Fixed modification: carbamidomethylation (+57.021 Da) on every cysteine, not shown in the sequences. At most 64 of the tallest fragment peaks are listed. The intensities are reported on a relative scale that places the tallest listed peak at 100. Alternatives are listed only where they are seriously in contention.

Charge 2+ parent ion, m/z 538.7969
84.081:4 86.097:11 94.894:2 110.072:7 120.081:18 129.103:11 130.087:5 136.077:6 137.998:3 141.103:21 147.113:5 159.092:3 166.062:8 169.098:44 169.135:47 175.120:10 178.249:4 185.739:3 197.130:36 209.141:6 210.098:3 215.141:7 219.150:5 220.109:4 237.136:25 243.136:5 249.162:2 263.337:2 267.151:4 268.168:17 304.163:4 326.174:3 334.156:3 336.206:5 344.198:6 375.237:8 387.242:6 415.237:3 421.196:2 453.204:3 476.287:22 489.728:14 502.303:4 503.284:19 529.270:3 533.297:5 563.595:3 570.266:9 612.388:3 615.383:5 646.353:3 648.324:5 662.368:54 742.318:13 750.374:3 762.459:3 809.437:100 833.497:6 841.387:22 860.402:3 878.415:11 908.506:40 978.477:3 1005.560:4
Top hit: APVFWTSLR
Conf.: 99%
Modifications: none
Chemical formula: C52H77N13O12
Error: -2.1 ppm
Intensity explained: 65%
Order taken from the database: S7-L8
Interpreted peaks:
84.081 4 none
86.097 11 imm(L/I)
94.894 2 none
110.072 7 none
120.081 18 imm(F)
129.103 11 none
130.087 5 none
136.077 6 none
137.998 3 none
141.103 21 a2
147.113 5 none
159.092 3 imm(W)
166.062 8 none
169.098 44 b2
169.135 47 int(PV-28)
175.120 10 y1
178.249 4 none
185.739 3 none
197.130 36 int(PV)
209.141 6 none
210.098 3 none
215.141 7 none
219.150 5 none
220.109 4 none
237.136 25 none
243.136 5 none
249.162 2 none
263.337 2 none
267.151 4 none
268.168 17 b3
304.163 4 none
326.174 3 none
334.156 3 int(FW)
336.206 5 none
344.198 6 int(PVF)
375.237 8 y3
387.242 6 a4
415.237 3 b4
421.196 2 none
453.204 3 none
476.287 22 y4
489.728 14 none
502.303 4 none
503.284 19 y8(2+)
529.270 3 none
533.297 5 none
563.595 3 none
570.266 9 none
612.388 3 none
615.383 5 none
646.353 3 none
648.324 5 none
662.368 54 y5
742.318 13 none
750.374 3 none
762.459 3 none
809.437 100 y6
833.497 6 none
841.387 22 none
860.402 3 none
878.415 11 none
908.506 40 y7
978.477 3 none
1005.560 4 y8

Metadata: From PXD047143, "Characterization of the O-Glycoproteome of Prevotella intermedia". The biological material was derived from Prevotella intermedia ATCC 25611 = DSM 20706. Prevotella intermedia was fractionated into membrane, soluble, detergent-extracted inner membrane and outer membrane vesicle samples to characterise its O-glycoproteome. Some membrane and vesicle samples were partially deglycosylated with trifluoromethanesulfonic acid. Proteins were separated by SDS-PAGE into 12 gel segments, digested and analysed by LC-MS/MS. Conditions of this sample: strain: ATCC 25611. Proteins were proteolysed with trypsin. Analysis was carried out on Orbitrap Fusion Lumos.